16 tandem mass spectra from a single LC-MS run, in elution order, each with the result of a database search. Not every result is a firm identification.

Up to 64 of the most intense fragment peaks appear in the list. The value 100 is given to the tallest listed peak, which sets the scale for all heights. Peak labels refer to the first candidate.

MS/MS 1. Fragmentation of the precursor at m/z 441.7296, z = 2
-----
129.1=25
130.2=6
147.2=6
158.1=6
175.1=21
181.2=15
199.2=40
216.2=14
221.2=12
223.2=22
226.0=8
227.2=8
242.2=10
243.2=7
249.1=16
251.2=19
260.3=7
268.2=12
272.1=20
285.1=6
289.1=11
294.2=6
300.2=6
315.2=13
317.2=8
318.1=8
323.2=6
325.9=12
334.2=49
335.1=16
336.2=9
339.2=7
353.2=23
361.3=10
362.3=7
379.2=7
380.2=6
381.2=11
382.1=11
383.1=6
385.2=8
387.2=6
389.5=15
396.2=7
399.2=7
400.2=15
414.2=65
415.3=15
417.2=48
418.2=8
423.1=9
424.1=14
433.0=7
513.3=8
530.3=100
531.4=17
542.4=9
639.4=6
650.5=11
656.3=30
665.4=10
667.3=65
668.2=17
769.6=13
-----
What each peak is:
y1 +R: 175.1
y2 +N: 289.1
y3 +Q: 417.2
y4 +L: 530.3
y5 +H: 667.3
y5²⁺: 334.2
b2 +SQ: 216.2
b3 +H: 353.2
y1-NH3: 158.1
y2-NH3: 272.1
y3-H2O: 399.2
y3-NH3: 400.2
y4-NH3: 513.3
y3 isotope: 418.2
y4 isotope: 531.4
y5 isotope: 668.2
Rank 1: SQHLQNR [confident]
Formula: C35H59N15O12; Error: -2.4 ppm; Explained intensity: 42%; Bond coverage: 5 of 6; Measured neutral mass: 881.445 Da; Cleavage: one end was not made by the enzyme

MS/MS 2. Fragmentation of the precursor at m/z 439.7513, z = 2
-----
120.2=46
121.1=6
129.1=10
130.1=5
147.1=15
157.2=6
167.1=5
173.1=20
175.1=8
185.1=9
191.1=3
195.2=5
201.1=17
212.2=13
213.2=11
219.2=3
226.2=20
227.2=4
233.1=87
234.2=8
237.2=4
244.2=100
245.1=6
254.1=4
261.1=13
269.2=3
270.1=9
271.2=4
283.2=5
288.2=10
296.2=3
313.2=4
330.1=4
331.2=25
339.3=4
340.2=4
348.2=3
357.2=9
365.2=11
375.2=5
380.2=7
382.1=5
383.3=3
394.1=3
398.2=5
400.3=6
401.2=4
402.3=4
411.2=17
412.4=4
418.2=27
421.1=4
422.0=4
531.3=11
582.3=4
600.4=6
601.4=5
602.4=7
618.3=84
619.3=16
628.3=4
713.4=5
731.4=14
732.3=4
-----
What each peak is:
y1 +K: 147.1
y2 +P: 244.2
y3 +S: 331.2
y4 +S: 418.2
y5 +I: 531.3
y6 +S: 618.3
y7 +L: 731.4
b2 +FL: 261.1
b3 +S: 348.2
y1-H2O: 129.1
y2-H2O: 226.2
y3-H2O: 313.2
y4-H2O: 400.3
y6-H2O: 600.4
y7-H2O: 713.4
y7-H2O²⁺: 357.2
b3-H2O: 330.1
a2: 233.1
y6 isotope: 619.3
Rank 1: FLSISSPK [confident]
Formula: C41H67N9O12; Error: -3.3 ppm; Explained intensity: 58%; Bond coverage: 7 of 7; Measured neutral mass: 877.488 Da; Cleavage: one end was not made by the enzyme

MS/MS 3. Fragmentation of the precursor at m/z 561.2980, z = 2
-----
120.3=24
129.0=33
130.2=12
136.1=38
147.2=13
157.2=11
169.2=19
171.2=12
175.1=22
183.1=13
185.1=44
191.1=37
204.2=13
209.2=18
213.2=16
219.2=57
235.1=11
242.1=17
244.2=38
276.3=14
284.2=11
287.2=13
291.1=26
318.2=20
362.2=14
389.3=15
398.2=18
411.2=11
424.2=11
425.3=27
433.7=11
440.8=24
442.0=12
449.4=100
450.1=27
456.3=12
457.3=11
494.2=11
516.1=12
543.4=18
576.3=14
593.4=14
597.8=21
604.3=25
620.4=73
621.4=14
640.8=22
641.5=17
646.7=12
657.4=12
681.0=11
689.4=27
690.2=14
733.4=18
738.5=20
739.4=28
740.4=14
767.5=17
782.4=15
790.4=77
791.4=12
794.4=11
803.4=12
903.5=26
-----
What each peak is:
y1 +K: 147.2
y2 +G: 204.2
y3 +S: 291.1
y4 +A: 362.2
y5 +S: 449.4
y8 +GGG: 620.4
y9 +L: 733.4
y10 +G: 790.4
y11 +I: 903.5
b2 +FA: 219.2
b4 +IG: 389.3
a2: 191.1
y8 isotope: 621.4
y10 isotope: 791.4
Rank 1: FAIGLGGGSASGK [confident]
Formula: C49H80N14O16; Error: -5.5 ppm; Explained intensity: 36%; Bond coverage: 9 of 12; Measured neutral mass: 1120.581 Da; Cleavage: one end was not made by the enzyme

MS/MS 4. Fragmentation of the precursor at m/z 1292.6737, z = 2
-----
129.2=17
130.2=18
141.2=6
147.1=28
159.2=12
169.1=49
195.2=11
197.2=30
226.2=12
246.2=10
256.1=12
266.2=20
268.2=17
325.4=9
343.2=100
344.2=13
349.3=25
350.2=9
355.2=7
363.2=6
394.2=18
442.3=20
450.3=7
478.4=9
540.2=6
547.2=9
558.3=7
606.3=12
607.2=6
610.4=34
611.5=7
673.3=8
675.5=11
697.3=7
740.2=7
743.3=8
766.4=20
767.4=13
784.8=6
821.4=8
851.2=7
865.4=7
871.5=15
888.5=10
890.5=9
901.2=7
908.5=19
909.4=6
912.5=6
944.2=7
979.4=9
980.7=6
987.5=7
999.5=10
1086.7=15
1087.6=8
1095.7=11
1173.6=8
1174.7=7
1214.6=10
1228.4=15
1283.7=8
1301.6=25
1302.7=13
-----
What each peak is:
y1 +K: 147.1
y2 +V: 246.2
y3 +P: 343.2
y4 +V: 442.3
y6 +PA: 610.4
y7 +S: 697.3
y21²⁺: 1095.7
y24²⁺ +PPA: 1228.4
b2 +KP: 226.2
b4 +PA: 394.2
b7 +PPS: 675.5
b9 +PV: 871.5
b10 +Q: 999.5
b11 +S: 1086.7
b12 +Q: 1214.6
b13 +S: 1301.6
b17²⁺: 851.2
b18²⁺ +W: 944.2
b19²⁺ +S: 987.5
y1-H2O: 129.2
y1-NH3: 130.2
immonium W: 159.2
y6 isotope: 611.5
b11 isotope: 1087.6
b13 isotope: 1302.7
Rank 1: KPPAPPSPVQSQSPSTNWSPAVPVK as its M+1 isotope [leaning]; else KPPAPPSPVQSQSPSTN[Deamidated]WSPAVPVK [doubtful]
Measured neutral mass: 2583.333 Da (M+1 peak)

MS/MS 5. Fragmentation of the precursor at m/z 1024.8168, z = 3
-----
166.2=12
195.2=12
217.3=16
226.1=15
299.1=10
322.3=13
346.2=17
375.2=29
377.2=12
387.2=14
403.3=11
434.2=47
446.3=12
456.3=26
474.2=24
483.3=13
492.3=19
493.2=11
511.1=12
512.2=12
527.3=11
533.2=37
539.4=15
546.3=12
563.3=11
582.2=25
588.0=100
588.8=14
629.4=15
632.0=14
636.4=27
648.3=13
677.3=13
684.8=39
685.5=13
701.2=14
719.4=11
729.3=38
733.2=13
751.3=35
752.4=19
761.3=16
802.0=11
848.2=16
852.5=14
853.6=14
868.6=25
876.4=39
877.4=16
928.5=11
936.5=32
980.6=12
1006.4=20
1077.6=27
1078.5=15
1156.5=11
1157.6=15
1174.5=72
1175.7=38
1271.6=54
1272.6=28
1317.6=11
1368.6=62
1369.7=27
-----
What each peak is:
y7: 751.3
y8 +T: 852.5
y9 +Q: 980.6
y10 +P: 1077.6
y10²⁺: 539.4
y11 +P: 1174.5
y12 +P: 1271.6
y13 +P: 1368.6
y13²⁺: 684.8
b5: 511.1
b6 +A: 582.2
b7 +F: 729.3
b8 +F: 876.4
b15²⁺: 802.0
y11-NH3: 1157.6
b14-H2O²⁺: 719.4
b11²⁺ or y11²⁺: 588.0
b12²⁺ or y12²⁺: 636.4
y11-H2O or b11-H2O: 1156.5
y7 isotope: 752.4
b8 isotope: 877.4
y10 isotope: 1078.5
y11 isotope: 1175.7
y12 isotope: 1272.6
y13 isotope: 1369.7
Rank 1: SDHGNAFFPNSPSPFTPPPPQTPSPHGTR as its M+1 isotope [fairly confident]
Formula: C138H195N39O42; Explained intensity: 54%; Bond coverage: 12 of 28; Measured neutral mass: 3071.429 Da (M+1 peak)

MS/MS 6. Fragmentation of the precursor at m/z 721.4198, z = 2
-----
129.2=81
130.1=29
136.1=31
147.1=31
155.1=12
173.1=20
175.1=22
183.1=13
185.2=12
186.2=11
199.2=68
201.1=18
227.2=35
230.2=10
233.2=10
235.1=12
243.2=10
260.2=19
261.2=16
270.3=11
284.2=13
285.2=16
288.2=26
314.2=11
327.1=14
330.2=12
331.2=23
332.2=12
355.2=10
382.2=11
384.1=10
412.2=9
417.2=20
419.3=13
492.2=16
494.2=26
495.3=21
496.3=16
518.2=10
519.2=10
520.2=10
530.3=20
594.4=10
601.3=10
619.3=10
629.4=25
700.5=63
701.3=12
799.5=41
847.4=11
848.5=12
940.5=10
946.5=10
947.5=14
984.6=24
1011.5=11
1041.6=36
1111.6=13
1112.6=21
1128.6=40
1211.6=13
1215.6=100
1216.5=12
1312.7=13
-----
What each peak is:
y1 +R: 175.1
y2 +L: 288.2
y3 +E: 417.2
y4 +L: 530.3
y5 +V: 629.4
y6 +A: 700.5
y7 +V: 799.5
y9 +GQ: 984.6
y10 +G: 1041.6
y11 +S: 1128.6
y12 +S: 1215.6
b2 +LL: 227.2
b3 +S: 314.2
y2-H2O: 270.3
y11-NH3: 1111.6
a2: 199.2
y6 isotope: 701.3
y12 isotope: 1216.5
Rank 1: LLSSGGQVAVLELR [confident]
Formula: C63H112N18O20; Error: -3.5 ppm; Explained intensity: 44%; Bond coverage: 11 of 13; Measured neutral mass: 1440.825 Da; Cleavage: one end was not made by the enzyme

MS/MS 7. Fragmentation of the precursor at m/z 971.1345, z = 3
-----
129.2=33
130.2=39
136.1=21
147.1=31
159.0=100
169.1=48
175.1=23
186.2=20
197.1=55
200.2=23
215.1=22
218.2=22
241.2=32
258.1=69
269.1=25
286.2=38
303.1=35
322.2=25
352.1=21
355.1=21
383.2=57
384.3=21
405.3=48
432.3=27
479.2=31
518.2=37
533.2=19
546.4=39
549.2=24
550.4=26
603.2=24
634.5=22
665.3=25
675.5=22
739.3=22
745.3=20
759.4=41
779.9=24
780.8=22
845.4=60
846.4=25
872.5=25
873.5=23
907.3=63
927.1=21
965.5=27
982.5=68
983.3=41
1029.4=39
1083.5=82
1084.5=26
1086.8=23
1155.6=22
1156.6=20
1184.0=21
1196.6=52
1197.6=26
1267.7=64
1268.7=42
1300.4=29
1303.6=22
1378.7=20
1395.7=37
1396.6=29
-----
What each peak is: no ion series assigned
Rank 1: none found
Measured neutral mass: 2910.382 Da

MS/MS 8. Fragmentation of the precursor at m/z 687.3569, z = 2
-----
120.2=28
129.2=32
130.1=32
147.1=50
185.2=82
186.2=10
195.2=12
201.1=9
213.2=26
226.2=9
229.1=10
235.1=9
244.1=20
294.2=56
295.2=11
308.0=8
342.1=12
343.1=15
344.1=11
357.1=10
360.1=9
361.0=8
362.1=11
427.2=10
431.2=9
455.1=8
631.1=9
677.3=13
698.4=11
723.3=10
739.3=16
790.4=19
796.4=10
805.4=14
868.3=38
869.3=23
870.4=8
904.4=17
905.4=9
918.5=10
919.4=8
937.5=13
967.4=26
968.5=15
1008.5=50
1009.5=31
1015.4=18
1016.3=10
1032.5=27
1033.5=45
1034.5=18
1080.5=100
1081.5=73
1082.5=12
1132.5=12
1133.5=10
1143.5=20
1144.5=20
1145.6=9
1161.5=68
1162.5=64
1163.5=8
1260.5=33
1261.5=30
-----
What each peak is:
y1 +K: 147.1
y2 +F: 294.2
y3 +D[Cation:Na]: 431.2
y5 +VF: 677.3
y6 +Q: 805.4
y7 +I: 918.5
y8 +N: 1032.5
y9 +E: 1161.5
y10 +V: 1260.5
b2 +IV: 213.2
b3 +E: 342.1
b7: 796.4
b9 +FD[Cation:Na]: 1080.5
y1-H2O: 129.2
y8-NH3: 1015.4
y9-H2O: 1143.5
y9-NH3: 1144.5
b2-H2O: 195.2
a2: 185.2
y8-NH3 isotope: 1016.3
b9 isotope: 1081.5
y9-NH3 isotope: 1145.6
y10 isotope: 1261.5
Rank 1: IVENIQVFDFK with a sodium ion in place of a proton (+21.982 Da) (unlocalised) [fairly confident]
Measured neutral mass: 1372.699 Da

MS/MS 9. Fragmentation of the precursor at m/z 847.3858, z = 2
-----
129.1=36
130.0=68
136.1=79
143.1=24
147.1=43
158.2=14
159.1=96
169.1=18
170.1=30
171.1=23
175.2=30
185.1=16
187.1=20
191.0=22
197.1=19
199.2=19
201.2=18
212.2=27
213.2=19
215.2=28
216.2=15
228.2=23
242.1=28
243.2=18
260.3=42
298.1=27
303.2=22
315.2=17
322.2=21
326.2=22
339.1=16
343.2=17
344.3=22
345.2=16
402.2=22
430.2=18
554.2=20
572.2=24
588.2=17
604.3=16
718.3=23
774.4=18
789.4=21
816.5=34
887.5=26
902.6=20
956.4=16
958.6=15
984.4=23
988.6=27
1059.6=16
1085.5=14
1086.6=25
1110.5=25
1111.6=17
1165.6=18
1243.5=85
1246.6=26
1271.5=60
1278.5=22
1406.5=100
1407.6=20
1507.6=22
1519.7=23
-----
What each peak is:
y1 +K: 147.1
y2 +L: 260.3
y6: 718.3
y7 +A: 789.4
y8 +L: 902.6
y10 +AL: 1086.6
y11 +C[Carbamidomethyl]: 1246.6
y12 +C[Carbamidomethyl]: 1406.5
y13 +T: 1507.6
b11: 1271.5
y1-H2O: 129.1
y1-NH3: 130.0
y2-H2O: 242.1
b3-H2O: 430.2
b6-H2O: 774.4
b7-H2O: 887.5
a11: 1243.5
a13: 1519.7
immonium Y: 136.1
y12 isotope: 1407.6
Rank 1: WTC[Carbamidomethyl]C[Carbamidomethyl]ALLAGSEYLK + a sodium ion in place of a proton (+21.982 Da) (site open) [fairly confident]
Measured neutral mass: 1692.757 Da

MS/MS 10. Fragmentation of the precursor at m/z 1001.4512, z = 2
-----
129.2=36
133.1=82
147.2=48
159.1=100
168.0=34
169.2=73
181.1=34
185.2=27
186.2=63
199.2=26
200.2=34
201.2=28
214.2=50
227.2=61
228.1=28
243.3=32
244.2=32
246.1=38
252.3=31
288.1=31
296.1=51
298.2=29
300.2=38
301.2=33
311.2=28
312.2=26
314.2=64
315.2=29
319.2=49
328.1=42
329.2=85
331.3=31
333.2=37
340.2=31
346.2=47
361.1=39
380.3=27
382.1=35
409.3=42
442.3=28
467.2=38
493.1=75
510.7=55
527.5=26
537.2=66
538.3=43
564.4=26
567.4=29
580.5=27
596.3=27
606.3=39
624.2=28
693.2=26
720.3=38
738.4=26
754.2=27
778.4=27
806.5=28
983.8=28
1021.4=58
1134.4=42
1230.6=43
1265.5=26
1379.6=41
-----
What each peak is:
y1 +K: 147.2
y2 +W: 333.2
y3 +C[Carbamidomethyl]: 493.1
y4 +L: 606.3
y5 +N: 720.3
y9: 1230.6
b2 +QG: 186.2
b3 +C[Carbamidomethyl]: 346.2
y1-H2O: 129.2
b2-H2O: 168.0
b2-NH3: 169.2
b3-H2O: 328.1
b3-NH3: 329.2
b7-H2O: 754.2
b11-NH3: 1265.5
immonium W: 159.1
Rank 1: QGC[Carbamidomethyl]PESLHELMNLC[Carbamidomethyl]WK [confident]
Formula: C85H132N24O26S3; Error: -1.4 ppm; Explained intensity: 32%; Bond coverage: 8 of 15; Measured neutral mass: 2000.888 Da; Cleavage: one end was not made by the enzyme

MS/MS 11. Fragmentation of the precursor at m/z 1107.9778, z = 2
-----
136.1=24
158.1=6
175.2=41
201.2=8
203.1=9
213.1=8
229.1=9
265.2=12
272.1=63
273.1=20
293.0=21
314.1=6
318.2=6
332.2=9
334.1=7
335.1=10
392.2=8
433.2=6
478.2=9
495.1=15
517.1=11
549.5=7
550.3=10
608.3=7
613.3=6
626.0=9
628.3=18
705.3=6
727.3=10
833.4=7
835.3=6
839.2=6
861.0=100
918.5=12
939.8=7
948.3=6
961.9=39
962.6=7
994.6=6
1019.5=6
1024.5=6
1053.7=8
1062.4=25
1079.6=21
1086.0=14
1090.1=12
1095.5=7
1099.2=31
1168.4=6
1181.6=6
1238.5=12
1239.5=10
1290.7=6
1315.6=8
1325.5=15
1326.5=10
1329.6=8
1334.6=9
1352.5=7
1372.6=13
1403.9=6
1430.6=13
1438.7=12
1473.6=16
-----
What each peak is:
y1 +R: 175.2
y2 +C[Carbamidomethyl]: 335.1
y3 +C[Carbamidomethyl]: 495.1
y4 +L: 608.3
y6 +IN: 835.3
y8 +AL: 1019.5
y16²⁺: 918.5
y17²⁺ +S: 961.9
b2 +YE: 293.0
b4 +SD[Cation:Na]: 517.1
y1-NH3: 158.1
y2-NH3: 318.2
y3-NH3: 478.2
y5-NH3: 705.3
a2: 265.2
a11: 1168.4
a13: 1352.5
p-H2O²⁺: 1099.2
Rank 1: YESDMVTGGYAALINLC[Carbamidomethyl]C[Carbamidomethyl]R with a sodium ion in place of a proton (+21.982 Da) (unlocalised) [fairly confident]
Measured neutral mass: 2213.941 Da

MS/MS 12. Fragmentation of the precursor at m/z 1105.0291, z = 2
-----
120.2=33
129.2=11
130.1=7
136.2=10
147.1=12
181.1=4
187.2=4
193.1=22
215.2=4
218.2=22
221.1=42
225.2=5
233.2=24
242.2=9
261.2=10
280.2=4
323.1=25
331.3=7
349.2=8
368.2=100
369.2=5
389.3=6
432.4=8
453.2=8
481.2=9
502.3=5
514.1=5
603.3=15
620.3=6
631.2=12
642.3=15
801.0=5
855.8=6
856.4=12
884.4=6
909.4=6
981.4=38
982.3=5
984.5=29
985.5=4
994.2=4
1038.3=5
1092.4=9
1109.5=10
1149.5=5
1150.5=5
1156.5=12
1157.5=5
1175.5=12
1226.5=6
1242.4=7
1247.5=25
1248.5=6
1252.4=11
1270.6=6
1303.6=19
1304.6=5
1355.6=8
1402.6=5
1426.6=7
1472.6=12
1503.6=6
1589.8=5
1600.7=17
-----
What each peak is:
y1 +K: 147.1
y2 +A: 218.2
y3 +I: 331.3
y4 +T: 432.4
y6 +GM: 620.3
y9 +VQD[Cation:Na]: 984.5
y11 +GD: 1156.5
y12 +F: 1303.6
y13 +V: 1402.6
y14 +T: 1503.6
y15 +P: 1600.7
y15²⁺: 801.0
b2 +GY: 221.1
b3 +F: 368.2
b4 +I: 481.2
b14: 1589.8
y1-H2O: 129.2
y6-NH3: 603.3
b10-H2O: 1092.4
a2: 193.1
a4: 453.2
immonium F: 120.2
immonium Y: 136.2
b3 isotope: 369.2
y9 isotope: 985.5
y11 isotope: 1157.5
y12 isotope: 1304.6
Rank 1: GYFIQPTVFGDVQDGMTIAK + a sodium ion in place of a proton (+21.982 Da) (site open) [fairly confident]
Measured neutral mass: 2208.044 Da

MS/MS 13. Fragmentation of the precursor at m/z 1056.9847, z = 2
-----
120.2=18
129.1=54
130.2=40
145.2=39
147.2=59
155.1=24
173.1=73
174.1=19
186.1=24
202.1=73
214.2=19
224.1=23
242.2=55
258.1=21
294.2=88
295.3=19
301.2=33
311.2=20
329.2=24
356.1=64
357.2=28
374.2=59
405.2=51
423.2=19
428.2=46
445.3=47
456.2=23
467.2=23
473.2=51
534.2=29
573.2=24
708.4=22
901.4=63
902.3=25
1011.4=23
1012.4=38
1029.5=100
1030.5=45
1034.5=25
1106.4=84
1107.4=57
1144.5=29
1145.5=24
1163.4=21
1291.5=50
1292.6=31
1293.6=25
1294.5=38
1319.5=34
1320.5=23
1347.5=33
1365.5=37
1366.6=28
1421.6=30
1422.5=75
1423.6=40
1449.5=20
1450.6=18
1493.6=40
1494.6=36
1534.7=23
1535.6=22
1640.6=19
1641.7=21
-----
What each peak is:
y1 +K: 147.2
y2 +F: 294.2
y3 +E[Cation:Na]: 445.3
y4 +Q: 573.2
y7 +SQI: 901.4
y8 +Q: 1029.5
y9 +D: 1144.5
y10 +F: 1291.5
y11 +M: 1422.5
y12 +A: 1493.6
y13 +F: 1640.6
b2 +AT: 173.1
b4 +SN: 374.2
b5 +V: 473.2
y1-H2O: 129.1
y3-NH3: 428.2
y8-H2O: 1011.4
b2-H2O: 155.1
b3-H2O: 242.2
b4-H2O: 356.1
b5-NH3: 456.2
a2: 145.2
y8-NH3 or y17-H2O²⁺: 1012.4
immonium F: 120.2
y7 isotope: 902.3
y8 isotope: 1030.5
y9 isotope: 1145.5
y10 isotope: 1292.6
y11 isotope: 1423.6
y12 isotope: 1494.6
y13 isotope: 1641.7
Rank 1: ATSNVFAMFDQSQIQEFK + a sodium ion in place of a proton (+21.982 Da) (site open) [fairly confident]
Measured neutral mass: 2111.955 Da

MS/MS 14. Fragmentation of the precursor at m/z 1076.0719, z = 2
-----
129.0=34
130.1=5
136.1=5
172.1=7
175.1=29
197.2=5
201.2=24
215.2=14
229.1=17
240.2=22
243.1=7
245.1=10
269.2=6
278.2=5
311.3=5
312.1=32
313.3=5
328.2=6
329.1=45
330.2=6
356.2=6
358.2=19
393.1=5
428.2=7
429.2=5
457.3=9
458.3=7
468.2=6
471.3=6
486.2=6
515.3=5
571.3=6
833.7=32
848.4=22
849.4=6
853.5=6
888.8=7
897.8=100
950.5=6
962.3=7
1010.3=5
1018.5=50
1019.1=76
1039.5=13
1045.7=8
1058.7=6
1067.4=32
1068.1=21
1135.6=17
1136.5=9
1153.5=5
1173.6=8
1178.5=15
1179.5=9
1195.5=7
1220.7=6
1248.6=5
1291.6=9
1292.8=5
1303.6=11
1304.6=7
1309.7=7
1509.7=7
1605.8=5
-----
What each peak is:
y1 +R: 175.1
y3 +PG: 329.1
y4 +V: 428.2
y5 +S: 515.3
y8 +AVY: 848.4
y11 +PVE[Cation:Na]: 1195.5
y15²⁺: 833.7
y16²⁺ +K: 897.8
y18²⁺ +LE: 1018.5
b2 +DL: 229.1
b3 +E: 358.2
b4 +K: 486.2
b11: 1303.6
y2-NH3: 215.2
y3-NH3: 312.1
y11-NH3: 1178.5
y12-NH3: 1291.6
b4-H2O: 468.2
b10-NH3: 1135.6
a2: 201.2
p-H2O²⁺: 1067.4
immonium Y: 136.1
y8 isotope: 849.4
b10-NH3 isotope: 1136.5
y11-NH3 isotope: 1179.5
y12-NH3 isotope: 1292.8
b11 isotope: 1304.6
Rank 1: DLEKPFLLPVEAVYSVPGR with a sodium ion in place of a proton (+21.982 Da); the site is not settled [fairly confident]
Measured neutral mass: 2150.129 Da

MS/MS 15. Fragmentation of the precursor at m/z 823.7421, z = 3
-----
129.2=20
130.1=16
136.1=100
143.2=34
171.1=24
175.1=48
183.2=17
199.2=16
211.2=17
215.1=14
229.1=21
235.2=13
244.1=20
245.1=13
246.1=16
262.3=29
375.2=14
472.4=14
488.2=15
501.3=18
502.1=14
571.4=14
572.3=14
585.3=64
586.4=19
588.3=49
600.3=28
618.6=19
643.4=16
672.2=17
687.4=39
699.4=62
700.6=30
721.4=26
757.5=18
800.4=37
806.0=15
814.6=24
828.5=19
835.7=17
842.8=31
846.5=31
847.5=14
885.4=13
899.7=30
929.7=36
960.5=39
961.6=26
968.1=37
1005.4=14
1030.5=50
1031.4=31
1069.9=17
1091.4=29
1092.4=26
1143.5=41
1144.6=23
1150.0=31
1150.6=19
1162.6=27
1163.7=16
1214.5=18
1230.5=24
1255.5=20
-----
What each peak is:
y1 +R: 175.1
y2 +A: 246.1
y5 +GVV: 501.3
y6 +S: 588.3
y7 +V: 687.4
y8 +L: 800.4
y9 +E: 929.7
y12 +GEV: 1214.5
y15²⁺ +YLD[Cation:Na]: 814.6
y16²⁺ +G: 842.8
y17²⁺ +L: 899.7
y18²⁺ +H: 968.1
y20²⁺ +GF: 1069.9
y21²⁺ +C[Carbamidomethyl]: 1150.0
b2 +AV: 171.1
b6: 672.2
b9 +LGY: 1005.4
b11 +LD[Cation:Na]: 1255.5
b13²⁺ +GE: 721.4
b15²⁺ +VE: 835.7
y2-NH3: 229.1
a2: 143.2
immonium Y: 136.1
Rank 1: AVC[Carbamidomethyl]GFHLGYLDGEVELVSGVVAR, carrying a sodium ion in place of a proton (+21.982 Da) at an undetermined site [fairly confident]
Measured neutral mass: 2468.204 Da

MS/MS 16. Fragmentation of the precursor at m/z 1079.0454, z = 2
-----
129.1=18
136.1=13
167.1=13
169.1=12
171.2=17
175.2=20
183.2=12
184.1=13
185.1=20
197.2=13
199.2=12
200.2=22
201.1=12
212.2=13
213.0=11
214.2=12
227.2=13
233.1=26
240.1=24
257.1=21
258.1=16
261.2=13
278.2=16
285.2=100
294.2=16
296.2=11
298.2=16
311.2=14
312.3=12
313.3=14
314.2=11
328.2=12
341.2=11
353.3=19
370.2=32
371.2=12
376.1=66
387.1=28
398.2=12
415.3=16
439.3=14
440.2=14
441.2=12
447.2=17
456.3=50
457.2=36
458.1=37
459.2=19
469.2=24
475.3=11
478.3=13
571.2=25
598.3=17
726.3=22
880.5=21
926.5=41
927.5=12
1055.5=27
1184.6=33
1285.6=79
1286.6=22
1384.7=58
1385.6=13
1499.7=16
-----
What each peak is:
y1 +R: 175.2
y3 +FF: 469.2
y4 +E: 598.3
y5 +K: 726.3
y7 +SI: 926.5
y8 +E: 1055.5
y9 +E: 1184.6
y10 +T: 1285.6
y11 +V: 1384.7
y12 +D: 1499.7
y14²⁺ +PY: 880.5
b2 +LG: 171.2
b3 +N: 285.2
b4 +L: 398.2
b5-NH3: 478.3
a3: 257.1
a4: 370.2
immonium Y: 136.1
y7 isotope: 927.5
y10 isotope: 1286.6
y11 isotope: 1385.6
Rank 1: LGNLPYDVTEESIKEFFR [confident]
Formula: C99H149N23O31; Error: -1.3 ppm; Explained intensity: 44%; Bond coverage: 13 of 17; Measured neutral mass: 2156.076 Da; Cleavage: one end was not made by the enzyme

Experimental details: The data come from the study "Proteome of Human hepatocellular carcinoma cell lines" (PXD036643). organism=Homo sapiens. Experimental condition: run type: fraction series; strain: HCCLM3; material: cultured cells; health: hepatocellular carcinoma; medium: DMEM with 10% fetal bovine serum; extract: whole-cell lysate tryptic peptides, high-pH reversed-phase fractionated; fraction: 6. enzyme=trypsin. Instrument: Q Exactive HF (fragmentation by HCD). Fragment m/z values are accurate only to about 0.5.